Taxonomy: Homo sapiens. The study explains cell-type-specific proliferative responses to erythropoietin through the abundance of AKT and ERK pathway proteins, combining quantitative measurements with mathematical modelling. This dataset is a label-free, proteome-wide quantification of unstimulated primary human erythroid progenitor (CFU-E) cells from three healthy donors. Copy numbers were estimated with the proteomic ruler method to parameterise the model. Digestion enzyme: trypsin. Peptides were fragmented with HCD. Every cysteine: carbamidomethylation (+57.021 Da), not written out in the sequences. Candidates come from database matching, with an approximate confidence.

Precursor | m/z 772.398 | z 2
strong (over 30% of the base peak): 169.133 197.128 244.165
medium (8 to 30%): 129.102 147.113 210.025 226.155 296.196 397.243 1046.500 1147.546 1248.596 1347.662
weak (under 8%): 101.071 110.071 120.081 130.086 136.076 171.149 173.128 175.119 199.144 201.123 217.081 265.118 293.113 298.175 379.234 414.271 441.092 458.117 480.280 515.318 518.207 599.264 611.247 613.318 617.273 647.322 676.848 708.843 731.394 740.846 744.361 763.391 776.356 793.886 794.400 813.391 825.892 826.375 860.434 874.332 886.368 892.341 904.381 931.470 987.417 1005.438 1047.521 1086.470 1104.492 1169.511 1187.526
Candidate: PVVTTDAESETGIPK (99%)
Elemental formula: C66H110N16O26
Theoretical neutral mass: 1542.7777 Da
Intensity explained: 77%
Protein: Choline-phosphate cytidylyltransferase B (PCYT1B, Q9Y5K3)
Annotation: y1-H2O (129.102); y1-NH3 (130.086); y1 (147.113); a2 (169.133); int VV-CO (171.149); int VT-CO (173.128); b2 (197.128); int VV (199.144); int VT (201.123); int TD (217.081); y2-H2O (226.155); y2 (244.165); b3 (296.196); b4-H2O (379.234); b4 (397.243); y4 (414.271); b5-H2O (480.280); y5 (515.318); b6 (613.318); y7 (731.394); p-H2O++ (763.391); b8 (813.391); y8 (860.434); y9 (931.470); y10 (1046.500); y11 (1147.546); y12 (1248.596); y13 (1347.662)